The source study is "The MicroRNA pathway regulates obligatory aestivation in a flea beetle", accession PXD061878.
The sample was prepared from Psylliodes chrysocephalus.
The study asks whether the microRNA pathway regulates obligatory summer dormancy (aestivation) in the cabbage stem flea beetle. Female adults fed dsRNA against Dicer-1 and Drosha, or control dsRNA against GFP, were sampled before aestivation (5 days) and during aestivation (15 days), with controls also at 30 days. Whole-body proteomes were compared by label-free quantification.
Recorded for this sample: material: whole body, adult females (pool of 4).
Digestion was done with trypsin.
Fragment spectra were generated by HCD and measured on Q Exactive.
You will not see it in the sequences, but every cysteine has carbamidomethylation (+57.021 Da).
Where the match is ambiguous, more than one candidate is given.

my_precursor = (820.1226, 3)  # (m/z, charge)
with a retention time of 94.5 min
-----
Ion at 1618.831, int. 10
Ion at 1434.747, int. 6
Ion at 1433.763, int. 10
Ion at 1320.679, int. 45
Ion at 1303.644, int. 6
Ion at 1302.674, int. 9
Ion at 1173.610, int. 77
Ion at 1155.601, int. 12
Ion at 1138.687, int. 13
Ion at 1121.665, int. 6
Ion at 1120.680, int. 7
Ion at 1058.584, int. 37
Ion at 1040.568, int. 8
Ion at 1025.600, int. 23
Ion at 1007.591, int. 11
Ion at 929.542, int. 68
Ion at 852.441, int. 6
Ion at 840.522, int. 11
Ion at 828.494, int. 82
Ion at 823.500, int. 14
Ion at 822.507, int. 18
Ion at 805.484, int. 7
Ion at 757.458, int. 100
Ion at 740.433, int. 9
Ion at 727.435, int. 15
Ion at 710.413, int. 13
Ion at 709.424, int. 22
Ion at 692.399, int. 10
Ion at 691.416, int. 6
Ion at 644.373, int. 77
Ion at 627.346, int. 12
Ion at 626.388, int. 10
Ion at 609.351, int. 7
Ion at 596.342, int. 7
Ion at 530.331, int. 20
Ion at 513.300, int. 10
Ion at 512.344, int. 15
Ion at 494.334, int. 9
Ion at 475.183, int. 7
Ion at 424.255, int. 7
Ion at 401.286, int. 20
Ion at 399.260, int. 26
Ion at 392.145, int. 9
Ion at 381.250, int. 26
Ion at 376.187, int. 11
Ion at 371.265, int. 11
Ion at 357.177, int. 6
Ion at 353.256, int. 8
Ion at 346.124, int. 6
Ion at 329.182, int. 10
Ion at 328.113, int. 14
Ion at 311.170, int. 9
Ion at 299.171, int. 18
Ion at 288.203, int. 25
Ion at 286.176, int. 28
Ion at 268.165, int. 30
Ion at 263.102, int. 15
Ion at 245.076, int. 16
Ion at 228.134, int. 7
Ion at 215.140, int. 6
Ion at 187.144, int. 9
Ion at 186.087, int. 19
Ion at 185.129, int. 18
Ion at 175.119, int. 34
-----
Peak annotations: {"y1": 175.119, "b2": 185.129, "internal GQ": 186.087, "internal TI-CO": 187.144, "internal TI": 215.140, "internal LN": 228.134, "internal DE": 245.076, "internal FD": 263.102, "b3-H2O": 268.165, "b3": 286.176, "y2": 288.203, "internal IGQ": 299.171, "internal LNT-H2O": 311.170, "internal DET-H2O": 328.113, "internal LNT": 329.182, "internal DET": 346.124, "internal LNE": 357.177, "a4": 371.265, "internal LFD": 376.187, "b4-H2O": 381.250, "internal FDE": 392.145, "b4": 399.260, "y3": 401.286, "b5-H2O": 494.334, "b5": 512.344, "y4-NH3": 513.300, "y4": 530.331, "b6": 626.388, "y5-NH3": 627.346, "y5": 644.373, "b7-H2O": 709.424, "b7-NH3": 710.413, "b7": 727.435, "y6-NH3": 740.433, "y6": 757.458, "b8-H2O": 822.507, "b8-NH3": 823.500, "y7": 828.494, "b8": 840.522, "y8": 929.542, "b10-H2O": 1007.591, "b10": 1025.600, "y9-H2O": 1040.568, "y9": 1058.584, "b11-H2O": 1120.680, "b11-NH3": 1121.665, "b11": 1138.687, "y10-H2O": 1155.601, "y10": 1173.610, "y11-H2O": 1302.674, "y11-NH3": 1303.644, "y11": 1320.679, "y12": 1433.763, "y14": 1618.831}
Call: IATILNTIGQLFDETALNELIR
Reliability: high, 99%
Modifications: none
Elemental formula: C110H184N28O35
Theoretical neutral mass: 2457.3479 Da
Precursor mass error: -0.8 ppm
Explained intensity: 94%
Bond coverage: 19 of 21
Protein's organism: Psylliodes chrysocephalus
Neutral mass: 2457.346 Da
Order taken from the database: I1-A2, G9-Q10